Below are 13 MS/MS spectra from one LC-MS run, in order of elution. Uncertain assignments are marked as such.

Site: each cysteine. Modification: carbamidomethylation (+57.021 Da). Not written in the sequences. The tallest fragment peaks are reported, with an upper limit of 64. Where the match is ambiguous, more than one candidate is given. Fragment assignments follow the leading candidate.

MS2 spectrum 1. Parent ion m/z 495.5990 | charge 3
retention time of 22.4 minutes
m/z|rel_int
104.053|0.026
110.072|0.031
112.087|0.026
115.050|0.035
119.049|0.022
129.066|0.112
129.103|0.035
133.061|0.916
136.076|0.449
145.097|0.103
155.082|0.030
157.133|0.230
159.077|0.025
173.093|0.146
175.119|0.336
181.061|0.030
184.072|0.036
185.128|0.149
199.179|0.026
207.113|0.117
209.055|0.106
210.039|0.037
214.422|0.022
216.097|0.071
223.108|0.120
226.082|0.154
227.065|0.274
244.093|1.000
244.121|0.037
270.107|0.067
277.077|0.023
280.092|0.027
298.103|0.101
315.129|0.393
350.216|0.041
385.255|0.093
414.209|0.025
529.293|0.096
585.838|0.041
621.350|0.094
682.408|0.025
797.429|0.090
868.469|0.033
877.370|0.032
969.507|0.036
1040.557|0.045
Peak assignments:
y1+ +R	175.119
y3+ +PL	385.255
y6++ +SAR	350.216
y10++	529.293
y11++ +I	585.838
y12++ +A	621.350
b2+ +DQ	244.093
b3+ +A	315.129
y7-NH3+	797.429
y8-NH3+	868.469
y9-NH3+	969.507
y10-NH3+	1040.557
b2-H2O+	226.082
b2-NH3+	227.065
b3-NH3+	298.103
a2+	216.097
internal-AT-CO	145.097
internal-AT-H2O	155.082
internal-AI-CO	157.133
internal-SA	159.077
internal-AT	173.093
internal-AI	185.128
Imm-R-NH3	112.087
Best hit: DQAIATADSARPLR
Probability: 0.90
Formula: C61H105N21O22
Share of listed intensity explained: 60%
Residues whose order the peaks leave open: D1-Q2, A5-D8, S9-R11, P12-L13

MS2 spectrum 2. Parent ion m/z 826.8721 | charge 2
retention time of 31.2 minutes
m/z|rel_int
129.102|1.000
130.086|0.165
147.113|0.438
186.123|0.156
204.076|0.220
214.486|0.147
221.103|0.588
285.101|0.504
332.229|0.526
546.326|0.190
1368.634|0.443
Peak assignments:
y1+ +K	147.113
y3+ +GK	332.229
y5+ +VD	546.326
y12+	1368.634
b2+ +HM(+15.99)	285.101
y1-H2O+	129.102
y1-NH3+	130.086
b2-CH4SO+	221.103
internal-GK	186.123
Best hit: HM(+15.99)GTDWTFDVDGKK
Probability: 0.90
Formula: C72H105N19O24S
Share of listed intensity explained: 92%
Source protein: Chaperone protein DnaK (dnaK_2, A0A4Y4B644)
Residues whose order the peaks leave open: H1-M2, G3-D9, V10-D11, G12-K13

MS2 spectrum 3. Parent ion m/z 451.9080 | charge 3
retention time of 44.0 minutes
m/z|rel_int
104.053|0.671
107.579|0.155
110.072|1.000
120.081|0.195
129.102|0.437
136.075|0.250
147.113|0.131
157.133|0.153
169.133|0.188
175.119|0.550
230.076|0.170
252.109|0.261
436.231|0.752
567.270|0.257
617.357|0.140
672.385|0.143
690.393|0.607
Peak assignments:
y1+ +R	175.119
y6+	690.393
b2+ +HN	252.109
b4+ +IA	436.231
b5+ +M	567.270
y6-H2O+	672.385
Imm-M	104.053
Imm-H	110.072
Imm-F	120.081
Best hit: HNIAMPPTAFVR
Probability: 0.90
Formula: C61H96N18O15S
Share of listed intensity explained: 73%
Source protein: RimK family alpha-L-glutamate ligase (NMQ05_08345, A0ACD4BB04)
Residues whose order the peaks leave open: H1-N2, I3-A4, P7-V11

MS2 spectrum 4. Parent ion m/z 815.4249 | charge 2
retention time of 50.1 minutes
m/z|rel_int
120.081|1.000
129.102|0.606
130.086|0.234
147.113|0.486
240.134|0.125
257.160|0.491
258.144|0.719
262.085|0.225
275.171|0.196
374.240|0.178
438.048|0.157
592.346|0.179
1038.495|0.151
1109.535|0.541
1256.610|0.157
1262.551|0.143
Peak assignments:
y1+ +K	147.113
y2+ +Q	275.171
y3+ +V	374.240
y5+ +AF	592.346
b2+ +M(+15.99)N	262.085
b9+	1038.495
b10+ +A	1109.535
b11+ +F	1256.610
y1-H2O+	129.102
y1-NH3+	130.086
y2-H2O+	257.160
y2-NH3+	258.144
Imm-F	120.081
Best hit: M(+15.99)NLDHLQAVAFVQK
Probability: 0.90
Formula: C72H116N20O21S
Share of listed intensity explained: 92%
Residues whose order the peaks leave open: M1-N2, L3-V9

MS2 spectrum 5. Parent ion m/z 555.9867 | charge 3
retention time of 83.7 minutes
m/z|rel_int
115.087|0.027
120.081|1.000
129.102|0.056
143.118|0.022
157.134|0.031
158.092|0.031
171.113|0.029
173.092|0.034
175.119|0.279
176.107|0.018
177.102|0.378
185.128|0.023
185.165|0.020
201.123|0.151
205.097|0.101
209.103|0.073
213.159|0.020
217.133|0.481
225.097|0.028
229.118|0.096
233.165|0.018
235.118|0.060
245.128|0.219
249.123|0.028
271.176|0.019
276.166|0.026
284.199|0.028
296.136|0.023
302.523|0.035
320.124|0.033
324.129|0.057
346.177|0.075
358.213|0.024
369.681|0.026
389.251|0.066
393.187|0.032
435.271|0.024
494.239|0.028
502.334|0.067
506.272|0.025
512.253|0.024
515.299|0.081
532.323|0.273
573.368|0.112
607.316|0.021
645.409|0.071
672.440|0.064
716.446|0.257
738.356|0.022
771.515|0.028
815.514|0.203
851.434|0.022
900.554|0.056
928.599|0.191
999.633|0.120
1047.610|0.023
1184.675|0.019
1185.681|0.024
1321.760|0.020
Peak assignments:
y1+ +R	175.119
y3+ +FI	435.271
y4+ +P	532.323
y5+ +L	645.409
y6+ +A	716.446
y7+ +V	815.514
y8+ +L	928.599
y9+ +A	999.633
b2+ +PF	245.128
b3+ +T	346.177
b7+	738.356
b7++	369.681
b8+ +L	851.434
y1-NH3+	158.092
y2-NH3+	271.176
y4-NH3+	515.299
b5-H2O+	512.253
a2+	217.133
internal-VA-CO	143.118
internal-AL-CO	157.134
internal-VA	171.113
internal-AL	185.128
internal-LV-CO	185.165
internal-HA	209.103
internal-LV	213.159
internal-SH	225.097
internal-FT	249.123
internal-ALV	284.199
internal-SHA	296.136
internal-LPF	358.213
internal-PSHA	393.187
internal-PSHAL	506.272
Imm-F	120.081
Best hit: PFTPSHALVALPFIR
Probability: 0.99
Formula: C81H124N20O18
Share of listed intensity explained: 70%
Residues whose order the peaks leave open: P1-F2, P4-H6, F13-I14

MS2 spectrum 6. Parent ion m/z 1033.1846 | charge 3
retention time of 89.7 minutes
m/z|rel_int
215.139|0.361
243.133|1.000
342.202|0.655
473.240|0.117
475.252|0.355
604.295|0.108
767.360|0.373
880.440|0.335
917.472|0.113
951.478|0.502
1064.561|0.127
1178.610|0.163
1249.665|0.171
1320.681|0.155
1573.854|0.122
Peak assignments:
y4+	475.252
y5+ +E	604.295
y6+ +Y	767.360
y7+ +L	880.440
y8+ +A	951.478
y9+ +L	1064.561
y10+ +N	1178.610
y12+ +AA	1320.681
b2+ +LE	243.133
b3+ +V	342.202
b4+ +M	473.240
a2+	215.139
Best hit: LEVMLGYSDSSKDVGPVAANLALYEAQEK
Probability: 0.90
Formula: C136H217N33O47S
Share of listed intensity explained: 91%
Residues whose order the peaks leave open: L1-E2, L5-V17, A26-K29

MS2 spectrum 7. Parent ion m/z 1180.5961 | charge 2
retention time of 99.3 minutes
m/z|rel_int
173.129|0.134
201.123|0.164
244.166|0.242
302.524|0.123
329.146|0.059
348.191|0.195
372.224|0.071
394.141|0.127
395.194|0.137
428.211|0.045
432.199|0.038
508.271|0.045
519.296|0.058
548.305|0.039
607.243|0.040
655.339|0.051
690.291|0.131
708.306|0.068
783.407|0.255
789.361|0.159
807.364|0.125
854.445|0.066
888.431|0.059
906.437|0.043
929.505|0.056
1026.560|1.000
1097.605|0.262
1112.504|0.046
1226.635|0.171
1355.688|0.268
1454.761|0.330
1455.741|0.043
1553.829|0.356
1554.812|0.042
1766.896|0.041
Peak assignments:
y2+ +PK	244.166
y4+ +GA	372.224
y5+ +F	519.296
y9+	929.505
y10+ +P	1026.560
y11+ +A	1097.605
y12+ +E	1226.635
y13+ +E	1355.688
y14+ +V	1454.761
y15+ +V	1553.829
b2+ +TV	201.123
b3+ +F	348.191
b7+	708.306
b8+ +V	807.364
b9+ +V	906.437
b7-H2O+	690.291
b8-H2O+	789.361
b9-H2O+	888.431
a2+	173.129
internal-DGGV	329.146
internal-FMD	394.141
internal-EAPP	395.194
Best hit: TVFMDGGVVVEEAPPAELFGAPK
Probability: 0.99
Formula: C108H166N24O33S
Share of listed intensity explained: 83%
Residues whose order the peaks leave open: T1-V2, M4-G7, P15-L18, G20-A21, P22-K23

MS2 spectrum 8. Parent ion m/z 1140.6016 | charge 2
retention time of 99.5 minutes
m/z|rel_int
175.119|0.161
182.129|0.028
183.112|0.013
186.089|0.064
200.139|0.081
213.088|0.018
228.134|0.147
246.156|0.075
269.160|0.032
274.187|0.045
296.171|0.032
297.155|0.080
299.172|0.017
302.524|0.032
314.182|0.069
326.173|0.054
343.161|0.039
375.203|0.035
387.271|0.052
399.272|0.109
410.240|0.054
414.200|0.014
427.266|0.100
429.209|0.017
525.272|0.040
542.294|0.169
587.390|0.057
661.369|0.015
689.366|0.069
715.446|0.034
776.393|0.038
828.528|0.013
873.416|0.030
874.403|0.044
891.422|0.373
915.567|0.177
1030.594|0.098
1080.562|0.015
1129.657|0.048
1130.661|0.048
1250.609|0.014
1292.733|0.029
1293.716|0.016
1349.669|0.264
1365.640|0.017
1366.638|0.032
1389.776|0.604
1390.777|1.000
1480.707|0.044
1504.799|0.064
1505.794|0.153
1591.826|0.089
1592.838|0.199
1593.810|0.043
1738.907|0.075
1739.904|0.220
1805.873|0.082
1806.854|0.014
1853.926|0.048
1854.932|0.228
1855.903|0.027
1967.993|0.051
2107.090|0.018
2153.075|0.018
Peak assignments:
y1+ +R	175.119
y2+ +V	274.187
y3+ +L	387.271
y5+ +SL	587.390
y6+ +Q	715.446
y7+ +L	828.528
y8+ +S	915.567
y9+ +D	1030.594
y10+ +V	1129.657
y11+ +Y	1292.733
y12+ +P	1389.776
y13+ +D	1504.799
y14+ +S	1591.826
y15+ +F	1738.907
y16+ +D	1853.926
b2+ +KA	200.139
b3+ +N	314.182
b4+ +L	427.266
b5+ +D	542.294
b6+ +F	689.366
b7+ +S	776.393
b8+ +D	891.422
b11+ +PYV	1250.609
b12+ +D	1365.640
b2-H2O+	182.129
b2-NH3+	183.112
b3-H2O+	296.171
b3-NH3+	297.155
b4-NH3+	410.240
b5-NH3+	525.272
b8-H2O+	873.416
b8-NH3+	874.403
a4+	399.272
a6+	661.369
internal-AN	186.089
internal-DP	213.088
internal-ANL	299.172
internal-NLD	343.161
internal-ANLD	414.200
y10+ isotope	1130.661
y12+ isotope	1390.777
Best hit: KANLDFSDPYVDSLQSLLVR
Probability: 0.50
Could also be: KANIDFSDPYVDSLQSLLVR (0.50)
Mass alone cannot separate the I and L versions.
Likely interfering peptide: VQFTPDLMPGDVTGSLVYDAR, charge 2, m/z 1141.07; its peaks: b2+ 228.134, y2+ 246.156, b3+ 375.203, y10+ 1080.562, y13+ 1349.669, y14+ 1480.707, y17+ 1805.873

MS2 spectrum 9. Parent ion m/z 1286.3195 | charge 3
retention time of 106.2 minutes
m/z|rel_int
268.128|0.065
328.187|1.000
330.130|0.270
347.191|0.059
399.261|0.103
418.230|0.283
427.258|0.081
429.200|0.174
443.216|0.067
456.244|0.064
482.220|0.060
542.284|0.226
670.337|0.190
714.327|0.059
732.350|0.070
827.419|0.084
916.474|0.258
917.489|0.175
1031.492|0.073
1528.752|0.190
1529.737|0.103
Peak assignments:
y3+ +AEK	347.191
y4+ +A	418.230
y7+ +QAD	732.350
y9+ +AL	916.474
y10+ +D	1031.492
y14+	1528.752
b3+ +IVD	328.187
b4+ +V	427.258
b5+ +D	542.284
b8+ +PST	827.419
y7-H2O+	714.327
a4+	399.261
internal-DVD	330.130
internal-VDVD	429.200
internal-PSTVA	456.244
Best hit: IVDVDPSTVAVDGPVYDRPVAYPTWIDALQADAAEK
Probability: 0.90
Formula: C174H266N42O57
Share of listed intensity explained: 82%
Residues whose order the peaks leave open: I1-D3, P6-T8, V9-Y22, P23-I26, A28-L29, Q30-D32, A34-K36

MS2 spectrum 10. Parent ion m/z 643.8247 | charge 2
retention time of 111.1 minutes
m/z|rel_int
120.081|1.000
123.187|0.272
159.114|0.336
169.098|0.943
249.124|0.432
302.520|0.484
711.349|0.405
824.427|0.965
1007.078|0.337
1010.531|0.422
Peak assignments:
y5+	711.349
y6+ +L	824.427
y8+ +SV	1010.531
a2+	249.124
Imm-F	120.081
Best hit: EFSVLEYLMR
Probability: 0.90
Formula: C59H91N13O17S
Share of listed intensity explained: 58%
Source protein: Response regulator transcription factor (NMQ05_17810, A0ACD4B5T8)
Residues whose order the peaks leave open: E1-F2, S3-V4, E6-R10

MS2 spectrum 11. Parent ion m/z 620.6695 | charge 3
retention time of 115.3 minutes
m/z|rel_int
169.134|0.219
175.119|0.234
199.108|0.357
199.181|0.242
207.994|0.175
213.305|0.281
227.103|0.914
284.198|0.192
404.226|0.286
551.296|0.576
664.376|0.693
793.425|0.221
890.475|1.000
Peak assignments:
y1+ +R	175.119
y4+ +AAS	404.226
y5+ +F	551.296
y6+ +L	664.376
y7+ +E	793.425
y8+ +P	890.475
b3+ +LLG	284.198
a2+	199.181
internal-EP-CO	199.108
internal-EP	227.103
Best hit: LLGVDEPVFPELFAASR
Probability: 0.90
Formula: C87H134N20O25
Share of listed intensity explained: 87%
Source protein: Alanine--tRNA ligase (alaS, A0AAD3X4U3)
Residues whose order the peaks leave open: L1-G3, V4-F9, A14-S16

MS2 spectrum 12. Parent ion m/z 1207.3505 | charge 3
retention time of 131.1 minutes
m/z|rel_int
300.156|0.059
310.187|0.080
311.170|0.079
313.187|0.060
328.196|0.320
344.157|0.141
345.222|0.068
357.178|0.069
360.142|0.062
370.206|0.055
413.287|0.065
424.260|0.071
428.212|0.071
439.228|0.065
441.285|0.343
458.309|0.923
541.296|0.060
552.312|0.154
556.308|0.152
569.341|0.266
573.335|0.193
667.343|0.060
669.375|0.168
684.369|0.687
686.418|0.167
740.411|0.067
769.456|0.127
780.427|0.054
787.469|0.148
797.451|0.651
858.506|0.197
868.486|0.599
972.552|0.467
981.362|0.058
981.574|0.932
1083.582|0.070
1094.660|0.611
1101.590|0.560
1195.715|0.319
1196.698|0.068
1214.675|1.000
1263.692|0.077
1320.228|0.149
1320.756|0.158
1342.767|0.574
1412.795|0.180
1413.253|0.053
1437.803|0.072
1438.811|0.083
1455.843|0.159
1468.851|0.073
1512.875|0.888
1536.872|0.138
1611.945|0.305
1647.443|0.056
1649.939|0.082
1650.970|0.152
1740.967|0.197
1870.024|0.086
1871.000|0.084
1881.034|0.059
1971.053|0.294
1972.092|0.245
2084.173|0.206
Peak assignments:
y3+ +LGR	345.222
y4+ +L	458.309
y5+ +D	573.335
y6+ +L	686.418
y7+ +T	787.469
y8+ +A	858.506
y9+ +N	972.552
y10+ +E	1101.590
y11+ +L	1214.675
y12+ +K	1342.767
y13+ +L	1455.843
y14+ +G	1512.875
y15+ +V	1611.945
y16+ +E	1740.967
y17+ +E	1870.024
y18+ +T	1971.053
y19+ +I	2084.173
y24++	1263.692
y25++ +L	1320.228
y28++ +IAI	1468.851
b3+ +KAQ	328.196
b4+ +L	441.285
b5+ +Q	569.341
b6+ +D	684.369
b7+ +I	797.451
b8+ +A	868.486
b9+ +I	981.574
b10+ +L	1094.660
b11+ +T	1195.715
b14+ +GGQ	1437.803
b15+ +V	1536.872
b16+ +I	1649.939
y5-NH3+	556.308
y7-H2O+	769.456
y10-H2O+	1083.582
y13-NH3+	1438.811
b3-H2O+	310.187
b3-NH3+	311.170
b4-NH3+	424.260
b5-NH3+	552.312
b6-NH3+	667.343
b7-NH3+	780.427
a4+	413.287
internal-DIA	300.156
internal-AQL	313.187
internal-TGGQ	344.157
internal-LQD	357.178
internal-TEE	360.142
internal-QLQ	370.206
internal-QDIA	428.212
Best hit: KAQLQDIAILTGGQVITEEVGLKLENATLDLLGR
Probability: 0.99
Formula: C159H275N43O52
Share of listed intensity explained: 90%
Residues whose order the peaks leave open: K1-Q3, G12-Q14, L32-R34

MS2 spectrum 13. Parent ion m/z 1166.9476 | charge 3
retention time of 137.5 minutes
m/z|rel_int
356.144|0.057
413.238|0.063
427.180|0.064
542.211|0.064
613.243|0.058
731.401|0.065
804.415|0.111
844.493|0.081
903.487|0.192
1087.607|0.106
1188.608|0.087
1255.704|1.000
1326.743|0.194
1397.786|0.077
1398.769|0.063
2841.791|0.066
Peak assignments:
y8+	731.401
y9+ +I	844.493
y12+ +GSV	1087.607
y14+ +PA	1255.704
y15+ +A	1326.743
y16+ +A	1397.786
b4+	413.238
b7+ +EYV	804.415
b8+ +V	903.487
b11-H2O+	1188.608
internal-PEE	356.144
internal-PEEAD	542.211
Best hit: EGLIEYVVTTTPEEADALVAAAPAGSVIANATGLGK
Probability: 0.90
Formula: C154H252N38O54
Share of listed intensity explained: 89%
Residues whose order the peaks leave open: E1-I4, E5-V7, T9-A20, P23-A24, G25-V27, A29-K36

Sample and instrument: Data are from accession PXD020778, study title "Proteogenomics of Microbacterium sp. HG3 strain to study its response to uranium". Taxonomy: Microbacterium sp. Experimental condition: strain: HG3. Protease for the digest: trypsin. The experiment used Q Exactive HF as its mass spectrometer.